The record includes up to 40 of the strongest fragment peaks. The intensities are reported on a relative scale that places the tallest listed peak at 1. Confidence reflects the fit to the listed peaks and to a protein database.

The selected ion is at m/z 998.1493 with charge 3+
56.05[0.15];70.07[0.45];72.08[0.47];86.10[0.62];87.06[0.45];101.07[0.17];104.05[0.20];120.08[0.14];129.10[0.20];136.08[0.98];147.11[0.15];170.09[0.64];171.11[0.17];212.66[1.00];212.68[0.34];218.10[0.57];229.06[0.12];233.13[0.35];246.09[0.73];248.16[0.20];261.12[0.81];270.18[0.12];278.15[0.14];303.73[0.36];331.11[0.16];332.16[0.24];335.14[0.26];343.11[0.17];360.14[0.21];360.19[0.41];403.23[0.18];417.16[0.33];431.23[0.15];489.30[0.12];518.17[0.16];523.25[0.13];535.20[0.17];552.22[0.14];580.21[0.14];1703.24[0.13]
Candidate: NMNGYYAPYVPGWDTHGLPIEQQLTK (good)
Modifications: none
Precursor mass error: +1.2 ppm
Matched intensity: 70%
Protein: Isoleucine--tRNA ligase (ileS, A0A3F3H804)
Protein positions: 82-107
Taxon: Fructobacillus tropaeoli
Stretches of unproven order: N1-M2, Y6-Q22, Q23-L24
Peak assignments:
56.05[0.15] unknown;70.07[0.45] immonium P;72.08[0.47] immonium V;86.10[0.62] immonium L/I;87.06[0.45] a1;101.07[0.17] immonium Q;104.05[0.20] immonium M;120.08[0.14] unknown;129.10[0.20] y1-H2O;136.08[0.98] immonium Y;147.11[0.15] y1;170.09[0.64] unknown;171.11[0.17] int(GL);212.66[1.00] unknown;212.68[0.34] unknown;218.10[0.57] a2;229.06[0.12] b2-NH3;233.13[0.35] int(PY-CO);246.09[0.73] b2;248.16[0.20] y2;261.12[0.81] int(PY);270.18[0.12] unknown;278.15[0.14] unknown;303.73[0.36] unknown;331.11[0.16] unknown;332.16[0.24] int(YAP);335.14[0.26] int(NGY);343.11[0.17] b3-NH3;360.14[0.21] b3;360.19[0.41] int(PYV);403.23[0.18] unknown;417.16[0.33] b4;431.23[0.15] int(APYV);489.30[0.12] y4;518.17[0.16] unknown;523.25[0.13] unknown;535.20[0.17] unknown;552.22[0.14] a5;580.21[0.14] b5;1703.24[0.13] unknown

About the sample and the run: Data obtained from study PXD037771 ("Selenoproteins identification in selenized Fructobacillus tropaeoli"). The sample comes from Fructobacillus tropaeoli. Sample conditions: strain: CRL 2034; material: cell-free extract; medium: MRSf; time: 24 h growth; extract: size-exclusion chromatography selenium peak fraction, trypsin digest. The proteins were cleaved with trypsin. Instrument: Q Exactive HF (fragmentation by HCD).